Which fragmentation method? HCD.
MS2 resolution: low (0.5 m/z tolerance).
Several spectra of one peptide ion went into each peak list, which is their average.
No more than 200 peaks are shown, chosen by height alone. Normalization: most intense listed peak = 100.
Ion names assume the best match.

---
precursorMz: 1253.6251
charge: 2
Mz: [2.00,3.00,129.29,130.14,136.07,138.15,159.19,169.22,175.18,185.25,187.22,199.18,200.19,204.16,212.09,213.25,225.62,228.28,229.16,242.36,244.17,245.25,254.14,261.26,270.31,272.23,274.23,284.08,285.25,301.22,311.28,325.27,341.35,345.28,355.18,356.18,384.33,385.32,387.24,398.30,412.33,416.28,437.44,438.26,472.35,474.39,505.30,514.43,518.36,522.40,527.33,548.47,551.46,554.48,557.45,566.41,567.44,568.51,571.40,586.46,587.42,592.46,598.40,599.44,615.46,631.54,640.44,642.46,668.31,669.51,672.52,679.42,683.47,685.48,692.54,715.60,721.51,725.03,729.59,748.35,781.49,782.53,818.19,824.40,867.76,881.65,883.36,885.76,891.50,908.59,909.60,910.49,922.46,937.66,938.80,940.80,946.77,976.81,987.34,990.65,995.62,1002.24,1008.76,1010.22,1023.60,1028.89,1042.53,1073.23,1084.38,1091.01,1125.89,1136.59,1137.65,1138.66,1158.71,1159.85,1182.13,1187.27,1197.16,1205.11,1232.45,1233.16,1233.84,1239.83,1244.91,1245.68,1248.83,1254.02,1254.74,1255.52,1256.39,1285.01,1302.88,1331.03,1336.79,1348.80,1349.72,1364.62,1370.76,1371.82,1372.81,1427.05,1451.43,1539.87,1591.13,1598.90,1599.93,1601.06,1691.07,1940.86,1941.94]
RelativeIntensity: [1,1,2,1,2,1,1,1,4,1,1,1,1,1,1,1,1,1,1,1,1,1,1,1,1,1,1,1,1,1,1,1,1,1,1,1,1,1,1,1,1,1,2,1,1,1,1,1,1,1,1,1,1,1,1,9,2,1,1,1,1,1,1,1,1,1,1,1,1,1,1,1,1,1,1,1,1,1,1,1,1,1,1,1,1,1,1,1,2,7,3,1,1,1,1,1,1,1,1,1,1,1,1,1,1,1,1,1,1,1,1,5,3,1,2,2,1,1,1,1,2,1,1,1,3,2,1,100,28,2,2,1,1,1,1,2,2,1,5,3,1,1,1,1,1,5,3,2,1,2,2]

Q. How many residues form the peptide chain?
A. It has 23 residues.

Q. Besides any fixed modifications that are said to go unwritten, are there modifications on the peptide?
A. No, there is none to report.

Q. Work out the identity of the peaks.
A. [(566.41, "y4"), (908.59, "y7"), (1598.90, "b16"), (1370.76, "b14"), (1136.59, "y9"), (175.18, "y1"), (1599.93, "b16 M+1"), (1244.91, "parent-H2O^2"), (909.60, "y7 M+1"), (1137.65, "y9 M+1"), (1371.82, "b14 M+1"), (1348.80, "y11"), (567.44, "y4 M+1"), (1941.94, "b19 M+1"), (1940.86, "b19"), (1349.72, "y11 M+1"), (1158.71, "b12"), (437.44, "y3"), (1159.85, "b12 M+1"), (891.50, "y7-NH3"), (136.07, "immonium Y"), (729.59, "b8"), (384.33, "b5"), (598.40, "b7-H2O"), (285.25, "a4"), (274.23, "y2"), (1023.60, "y8"), (782.53, "b9-H2O")]

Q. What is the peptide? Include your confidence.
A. AAGLATMIAAMRPDIDNIDEYVR
Certainty: confident, 99%

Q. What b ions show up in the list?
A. b5, b8, b12, b14, b16 and b19.

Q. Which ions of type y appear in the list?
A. y1, y2, y3, y4, y7, y8, y9 and y11.